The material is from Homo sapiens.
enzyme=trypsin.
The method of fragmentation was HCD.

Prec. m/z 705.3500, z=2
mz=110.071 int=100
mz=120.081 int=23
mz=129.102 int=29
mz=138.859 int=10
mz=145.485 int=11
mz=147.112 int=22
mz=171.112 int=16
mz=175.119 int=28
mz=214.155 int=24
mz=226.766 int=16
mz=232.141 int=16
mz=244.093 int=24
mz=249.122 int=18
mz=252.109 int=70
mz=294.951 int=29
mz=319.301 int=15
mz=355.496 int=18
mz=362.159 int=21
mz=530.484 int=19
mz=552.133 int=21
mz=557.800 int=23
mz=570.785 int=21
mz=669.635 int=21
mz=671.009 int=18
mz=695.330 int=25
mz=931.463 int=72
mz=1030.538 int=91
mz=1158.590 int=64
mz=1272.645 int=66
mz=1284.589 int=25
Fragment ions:
110.071 → imm. H
175.119 → y1
232.141 → y2
252.109 → b2
362.159 → b3-H2O
931.463 → y8
1030.538 → y9
1158.590 → y10
1272.645 → y11
Hits:
1. HNQVEAAWLEGR: near certain, 99%
Molecular formula: C61H92N20O19 | Bonds covered: 6 of 11 | Taxon: Homo sapiens | Precursor neutral mass: 1408.685 Da | Residues whose order the peaks leave open: E5-E10